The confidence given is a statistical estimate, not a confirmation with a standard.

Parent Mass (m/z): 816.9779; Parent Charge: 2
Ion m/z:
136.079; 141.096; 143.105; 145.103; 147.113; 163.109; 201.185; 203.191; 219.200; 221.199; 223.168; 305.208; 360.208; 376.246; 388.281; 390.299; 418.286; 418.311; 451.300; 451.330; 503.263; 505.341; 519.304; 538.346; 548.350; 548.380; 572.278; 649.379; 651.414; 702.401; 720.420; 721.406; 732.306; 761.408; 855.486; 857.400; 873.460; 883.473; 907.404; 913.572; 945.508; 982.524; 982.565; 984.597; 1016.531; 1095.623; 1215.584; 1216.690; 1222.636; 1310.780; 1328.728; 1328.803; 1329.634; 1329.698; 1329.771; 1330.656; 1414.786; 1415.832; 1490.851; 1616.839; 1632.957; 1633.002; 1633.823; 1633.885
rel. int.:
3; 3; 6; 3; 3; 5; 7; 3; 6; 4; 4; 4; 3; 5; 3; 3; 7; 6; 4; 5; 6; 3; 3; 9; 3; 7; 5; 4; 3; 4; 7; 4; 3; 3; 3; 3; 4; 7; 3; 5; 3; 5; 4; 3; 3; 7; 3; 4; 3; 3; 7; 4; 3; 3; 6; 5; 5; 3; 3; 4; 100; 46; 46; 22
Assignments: 538.346 [y_2 +SK[iTRAQ8plex]]; 913.572 [y_5 +YVI]; 984.597 [y_6 +A]; 418.286 [b_1 +[iTRAQ8plex]-L]; 649.379 [b_4 +SGS]; 720.420 [b_5 +A]; 883.473 [b_6 +Y]; 982.565 [b_7 +V]; 1095.623 [b_8 +I]; 702.401 [b_5-H2O]; 390.299 [a_1]; 855.486 [a_6]
Likeliest peptide: [iTRAQ8plex]-LSGSAYVISK[iTRAQ8plex] (90%)
Mods: an iTRAQ 8-plex tag on the N-terminus and an iTRAQ 8-plex tag on K10 | Molecular formula: C60[13C]14H125N17[15N]2O21 | Theoretical neutral mass: 1631.9708 Da | Intensity explained: 13% | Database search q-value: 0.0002 | Measured neutral mass: 1631.941 Da | Order taken from the database: S2-S4, S9-K10

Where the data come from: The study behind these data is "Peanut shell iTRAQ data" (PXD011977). The sample was prepared from Arachis hypogaea. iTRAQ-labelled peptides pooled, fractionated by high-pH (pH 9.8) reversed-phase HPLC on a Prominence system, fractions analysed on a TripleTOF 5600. Sample details: run type: fraction series; material: shell; extract: high-pH reversed-phase peptide fraction; itraq channels: mixed treatment conditions. Digestion of the proteins employed trypsin. The spectra were recorded on TripleTOF 5600.